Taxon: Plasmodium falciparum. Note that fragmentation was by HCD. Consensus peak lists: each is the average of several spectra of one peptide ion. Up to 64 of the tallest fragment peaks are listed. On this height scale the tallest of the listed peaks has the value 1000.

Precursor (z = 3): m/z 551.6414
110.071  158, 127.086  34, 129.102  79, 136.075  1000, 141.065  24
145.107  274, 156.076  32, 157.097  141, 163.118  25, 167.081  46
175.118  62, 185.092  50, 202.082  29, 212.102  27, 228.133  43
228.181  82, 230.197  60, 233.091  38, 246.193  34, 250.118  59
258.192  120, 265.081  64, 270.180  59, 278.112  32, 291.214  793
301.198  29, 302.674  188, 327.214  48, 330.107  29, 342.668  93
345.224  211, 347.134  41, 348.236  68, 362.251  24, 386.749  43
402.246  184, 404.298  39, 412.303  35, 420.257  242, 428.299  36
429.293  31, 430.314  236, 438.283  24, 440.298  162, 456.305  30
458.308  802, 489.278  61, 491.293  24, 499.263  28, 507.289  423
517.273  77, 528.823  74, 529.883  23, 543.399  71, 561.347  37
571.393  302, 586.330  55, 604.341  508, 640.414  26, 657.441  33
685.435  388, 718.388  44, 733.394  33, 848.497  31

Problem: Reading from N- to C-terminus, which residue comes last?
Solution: Residue: lysine (K).

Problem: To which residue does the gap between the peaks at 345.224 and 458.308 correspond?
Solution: Subtraction gives 113.084, which matches the residue mass of leucine or isoleucine (L/I) (113.084).

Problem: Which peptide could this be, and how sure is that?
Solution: (itraq4)-LSLINYSNPSEK(itraq4)
Assignment confidence: very high
Lower-ranked matches: none close

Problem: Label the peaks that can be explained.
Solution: 291.214 (y(1)), 420.257 (y(2)), 507.289 (y(3)), 604.341 (y(4)), 302.674 (y(4)++), 718.388 (y(5)), 258.192 (b(1)), 345.224 (b(2)), 458.308 (b(3)), 571.393 (b(4)), 685.435 (b(5)), 848.497 (b(6)), 402.246 (y(2)-H2O), 489.278 (y(3)-H2O), 586.330 (y(4)-H2O), 327.214 (b(2)-H2O), 440.298 (b(3)-H2O), 230.197 (a(1)), 430.314 (a(3)), 543.399 (a(4)), 657.441 (a(5)), 157.097 (int. PS-CO), 167.081 (int. PS-H2O), 185.092 (int. PS), 202.082 (int. SN), 212.102 (int. NP), 228.133 (int. IN), 250.118 (int. NY-CO), 278.112 (int. NY), 136.075 (imm. Y), 145.107 (intact tag)

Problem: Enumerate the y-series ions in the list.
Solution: y1, y2, y3, y4 and y5.

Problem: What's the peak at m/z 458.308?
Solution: Assignment for m/z 458.308: b(3), i.e. the first 3 residues (LSL), charge 1+.

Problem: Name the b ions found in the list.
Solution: b1, b2, b3, b4, b5 and b6.